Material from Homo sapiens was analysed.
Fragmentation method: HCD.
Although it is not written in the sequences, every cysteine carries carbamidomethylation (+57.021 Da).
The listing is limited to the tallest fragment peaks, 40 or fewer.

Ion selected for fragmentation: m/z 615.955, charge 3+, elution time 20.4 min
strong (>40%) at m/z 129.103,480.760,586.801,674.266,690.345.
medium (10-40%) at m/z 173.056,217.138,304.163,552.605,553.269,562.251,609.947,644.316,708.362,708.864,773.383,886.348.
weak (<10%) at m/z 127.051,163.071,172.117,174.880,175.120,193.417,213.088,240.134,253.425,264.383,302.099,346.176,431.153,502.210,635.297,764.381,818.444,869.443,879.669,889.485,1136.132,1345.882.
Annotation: y1 (175.120) | y2 (304.163) | y4 (562.251) | y5 (690.345) | y6 (818.444) | y7 (889.485) | y8++ (480.760) | y10++ (586.801) | y11++ (644.316) | y12++ (708.362) | b2 (173.056) | b3 (302.099) | b6 (674.266) | b8 (886.348) | p-H2O+++ (609.947) | internal-DP (213.088) | y12++ iso1 (708.864)
Matches:
1. GDEEKDPDAAKKEEER (prob. 0.99)
Modifications: none; Formula: C74H120N22O33; Theoretical neutral mass: 1844.8388 Da; Cleavages seen: 12 of 15; Taxon: Homo sapiens; Stretches of unproven order: G1-D2, P7-D8